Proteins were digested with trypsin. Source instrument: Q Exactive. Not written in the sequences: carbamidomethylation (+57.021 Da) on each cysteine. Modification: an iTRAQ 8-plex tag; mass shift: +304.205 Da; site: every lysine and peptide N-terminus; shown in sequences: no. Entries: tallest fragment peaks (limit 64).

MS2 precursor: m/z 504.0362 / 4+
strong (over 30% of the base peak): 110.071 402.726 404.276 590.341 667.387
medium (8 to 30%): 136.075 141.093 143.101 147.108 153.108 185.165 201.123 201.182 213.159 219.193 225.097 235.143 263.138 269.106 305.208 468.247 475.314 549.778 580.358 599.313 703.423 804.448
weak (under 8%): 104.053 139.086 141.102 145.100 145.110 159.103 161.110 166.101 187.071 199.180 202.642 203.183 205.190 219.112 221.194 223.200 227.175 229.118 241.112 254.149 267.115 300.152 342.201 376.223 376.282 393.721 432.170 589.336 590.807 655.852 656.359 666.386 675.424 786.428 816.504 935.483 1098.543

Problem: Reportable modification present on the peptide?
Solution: The answer is no.

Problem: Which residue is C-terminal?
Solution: Glutamate (E)

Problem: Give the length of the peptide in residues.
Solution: The peptide has 12 residues.

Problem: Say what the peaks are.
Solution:
mz,ion
580.358,y2 +KE
667.387,y3 +S
804.448,y4 +H
402.726,y4(2+)
935.483,y5 +M
468.247,y5(2+)
1098.543,y6 +Y
549.778,y6(2+)
599.313,y7(2+) +V
655.852,y8(2+) +L
404.276,b1 +V
475.314,b2 +A
590.341,b3 +D
703.423,b4 +L
816.504,b5 +L
786.428,y4-18
393.721,y4-18(2+)
590.807,y7-17(2+)
376.282,a1
185.165,internal-LV-28
187.071,internal-AD
199.180,internal-LL-28
201.123,internal-DL-28
213.159,internal-LV
225.097,internal-HS
227.175,internal-LL
229.118,internal-DL
235.143,internal-VY-28
241.112,internal-MH-28
263.138,internal-VY
269.106,internal-MH
300.152,internal-ADL
342.201,internal-DLL
376.223,internal-LVY
432.170,internal-YMH
104.053,imm. M
110.071,imm. H
136.075,imm. Y
305.208,intact tag
656.359,y8(2+) isotope

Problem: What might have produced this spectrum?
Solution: VADLLVYMHSKE
Match probability: 99%
Could also be: none in contention

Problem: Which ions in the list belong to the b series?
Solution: b1, b2, b3, b4 and b5.

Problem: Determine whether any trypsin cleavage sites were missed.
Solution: Missed cleavage count: 1; located after K11.